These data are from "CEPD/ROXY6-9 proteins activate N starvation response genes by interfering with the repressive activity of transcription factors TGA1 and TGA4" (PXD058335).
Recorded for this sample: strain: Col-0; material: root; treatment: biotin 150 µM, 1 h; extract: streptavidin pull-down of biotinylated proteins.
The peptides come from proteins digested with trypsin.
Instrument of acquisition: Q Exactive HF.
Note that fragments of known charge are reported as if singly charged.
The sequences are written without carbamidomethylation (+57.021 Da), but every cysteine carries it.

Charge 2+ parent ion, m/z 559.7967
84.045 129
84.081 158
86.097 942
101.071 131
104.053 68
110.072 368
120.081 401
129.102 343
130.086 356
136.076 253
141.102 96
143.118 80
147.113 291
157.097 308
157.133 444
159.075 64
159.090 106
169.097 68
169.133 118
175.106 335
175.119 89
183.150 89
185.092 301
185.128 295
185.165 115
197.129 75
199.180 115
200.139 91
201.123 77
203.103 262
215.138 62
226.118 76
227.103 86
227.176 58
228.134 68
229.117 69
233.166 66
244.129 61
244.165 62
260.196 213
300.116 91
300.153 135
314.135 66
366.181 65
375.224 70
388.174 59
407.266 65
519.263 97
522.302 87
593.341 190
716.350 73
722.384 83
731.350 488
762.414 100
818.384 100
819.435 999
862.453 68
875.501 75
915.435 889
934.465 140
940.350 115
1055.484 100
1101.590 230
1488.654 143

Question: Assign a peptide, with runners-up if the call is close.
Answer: ALDPEAALYR
Chance of being right: 99%

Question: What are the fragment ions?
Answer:
84.045 Imm-E-H2O
86.097 Imm-L/I
136.076 Imm-Y
157.133 a2
175.119 y1
185.128 b2
300.153 b3
522.302 y4
593.341 y5
722.384 y6
819.435 y7
934.465 y8

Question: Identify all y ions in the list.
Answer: y1, y4, y5, y6, y7 and y8.

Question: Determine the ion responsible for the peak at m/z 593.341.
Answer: The peak at m/z 593.341 belongs to y5, i.e. the last 5 residues (AALYR), charge 1+.